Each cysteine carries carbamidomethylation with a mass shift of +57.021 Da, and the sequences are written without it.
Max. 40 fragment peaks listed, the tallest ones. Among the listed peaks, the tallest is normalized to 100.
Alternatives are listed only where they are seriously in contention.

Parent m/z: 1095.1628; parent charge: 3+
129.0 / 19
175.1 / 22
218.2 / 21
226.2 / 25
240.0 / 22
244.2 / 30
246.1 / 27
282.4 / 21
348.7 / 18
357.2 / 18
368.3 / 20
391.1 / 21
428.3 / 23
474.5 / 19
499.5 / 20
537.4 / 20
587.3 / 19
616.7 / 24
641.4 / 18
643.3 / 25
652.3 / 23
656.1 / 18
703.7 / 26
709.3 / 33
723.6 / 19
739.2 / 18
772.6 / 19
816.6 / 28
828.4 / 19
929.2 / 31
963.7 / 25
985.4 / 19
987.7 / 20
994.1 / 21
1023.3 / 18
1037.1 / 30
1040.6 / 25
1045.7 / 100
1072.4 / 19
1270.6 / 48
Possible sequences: {"NMGGLLDSPDGNDVLSSSSS[+79.9663]PTSSAGELHFPK": "35%", "NMGGLLDS[+79.9663]PDGNDVLSSSSSPTSSAGELHFPK": "15%", "NMGGLLDSPDGNDVLSSS[+79.9663]SSPTSSAGELHFPK": "10%", "NMGGLLDSPDGNDVLSS[+79.9663]SSSPTSSAGELHFPK": "10%"}
Too few site-determining ions to place the modification firmly.
Precursor neutral mass: 3282.467 Da
Ion assignments for the leading candidate:
129.0 y_1-H2O
218.2 a_2
226.2 y_2-H2O
244.2 y_2
246.1 b_2
391.1 y_3
587.3 y_11^2+
641.4 y_5
985.4 y_9
1072.4 y_10
1270.6 y_12

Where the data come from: Taxon: Saccharomyces cerevisiae. Proteins reduced/alkylated (TCEP, iodoacetamide), digested with LysC then trypsin, C18 desalted, phosphopeptides enriched with Ti(IV)-IMAC (flow-through kept for total protein); label-free LC-MS/MS on Orbitrap Fusion Lumos. Protein cleavage by trypsin. Measured on Orbitrap Fusion Lumos. Fragments were measured at unit resolution, so match them within 0.5 m/z.